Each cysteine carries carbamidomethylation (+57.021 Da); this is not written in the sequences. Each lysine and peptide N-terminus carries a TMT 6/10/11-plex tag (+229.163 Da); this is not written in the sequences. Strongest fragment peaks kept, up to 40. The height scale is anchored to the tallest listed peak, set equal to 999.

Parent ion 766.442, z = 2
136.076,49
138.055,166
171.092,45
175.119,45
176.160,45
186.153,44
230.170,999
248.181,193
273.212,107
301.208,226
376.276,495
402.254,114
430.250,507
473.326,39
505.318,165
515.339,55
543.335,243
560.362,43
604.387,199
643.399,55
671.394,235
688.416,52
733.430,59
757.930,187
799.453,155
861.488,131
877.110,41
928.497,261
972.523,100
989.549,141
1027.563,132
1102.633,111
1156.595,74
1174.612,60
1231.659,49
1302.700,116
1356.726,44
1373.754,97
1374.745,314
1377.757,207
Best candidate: AELQQEVEK (99%)
PTMs: only the fixed ones | Monoisotopic mass: 1530.8659 Da | Bond coverage: 8 of 8 | Source protein: Transcription factor MafG (MAFG, O15525) | Measured neutral mass: 1530.869 Da | Stretches of unproven order: none
Peaks accounted for: tag ion 230.17; b(2) 430.25; y(1) 376.28; b(6) 928.50; b(3) 543.34; b(4) 671.39; b(1) 301.21; y(3) 604.39; precursor-NH3++ 757.93; y(2) 505.32; b(5) 799.45; y(6) 989.55; b(7) 1027.56; y(5) 861.49; a(2) 402.25; y(7) 1102.63; a(1) 273.21; y(6)-NH3 972.52; y(4) 733.43; a(4) 643.40; a(3) 515.34

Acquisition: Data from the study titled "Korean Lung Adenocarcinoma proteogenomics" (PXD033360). The biological material was derived from Homo sapiens. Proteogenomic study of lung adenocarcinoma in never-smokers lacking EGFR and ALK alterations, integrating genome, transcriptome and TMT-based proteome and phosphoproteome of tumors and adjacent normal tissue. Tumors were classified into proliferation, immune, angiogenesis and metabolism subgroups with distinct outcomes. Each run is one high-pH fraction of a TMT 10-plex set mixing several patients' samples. The peptides come from proteins digested with trypsin. Fragmentation by HCD; spectra measured on Q Exactive.